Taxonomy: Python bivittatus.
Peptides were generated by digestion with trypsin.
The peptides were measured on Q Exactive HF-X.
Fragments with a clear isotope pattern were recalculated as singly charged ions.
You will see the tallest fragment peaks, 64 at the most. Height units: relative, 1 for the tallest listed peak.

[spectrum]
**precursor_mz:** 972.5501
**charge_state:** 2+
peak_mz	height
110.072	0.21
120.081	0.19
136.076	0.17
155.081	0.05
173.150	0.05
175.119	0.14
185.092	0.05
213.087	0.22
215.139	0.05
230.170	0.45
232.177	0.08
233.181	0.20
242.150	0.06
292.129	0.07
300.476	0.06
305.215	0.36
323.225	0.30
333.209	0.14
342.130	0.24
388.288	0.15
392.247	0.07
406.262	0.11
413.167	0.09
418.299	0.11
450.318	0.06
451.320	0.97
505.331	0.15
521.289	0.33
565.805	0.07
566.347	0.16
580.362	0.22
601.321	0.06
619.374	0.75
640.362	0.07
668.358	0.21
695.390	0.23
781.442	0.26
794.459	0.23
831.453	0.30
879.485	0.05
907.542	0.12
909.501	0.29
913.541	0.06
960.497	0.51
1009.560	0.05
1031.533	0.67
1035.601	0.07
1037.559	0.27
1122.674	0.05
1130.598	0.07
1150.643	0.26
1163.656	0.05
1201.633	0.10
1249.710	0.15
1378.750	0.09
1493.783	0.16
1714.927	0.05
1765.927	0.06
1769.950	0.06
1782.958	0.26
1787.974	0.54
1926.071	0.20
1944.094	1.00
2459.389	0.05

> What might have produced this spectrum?
[TMTpro]-TDFLQQLVEDK[TMTpro] [very high]

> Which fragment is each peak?
451.320 (y1+ +K[TMTpro]), 566.347 (y2+ +D), 695.390 (y3+ +E), 794.459 (y4+ +V), 907.542 (y5+ +L), 1035.601 (y6+ +Q), 1163.656 (y7+ +Q), 406.262 (b1+ +[TMTpro]-T), 521.289 (b2+ +D), 668.358 (b3+ +F), 781.442 (b4+ +L), 909.501 (b5+ +Q), 1037.559 (b6+ +Q), 1150.643 (b7+ +L), 1249.710 (b8+ +V), 1378.750 (b9+ +E), 1493.783 (b10+ +D), 640.362 (a3+), 1009.560 (a6+), 1944.094 (p+), 120.081 (immonium F), 305.215 (whole tag)

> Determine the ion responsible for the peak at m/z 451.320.
The ion at m/z 451.320 is y1+, corresponding to the last residue (K), charge 1+.

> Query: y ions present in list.
y1, y2, y3, y4, y5, y6 and y7.

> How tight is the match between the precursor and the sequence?
Expected m/z 972.5503; deviation -0.2 ppm.

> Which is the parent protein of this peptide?
Protein transport protein Sec24B isoform X1 (SEC24B, A0A9F2RAX1), residues 1149 to 1159.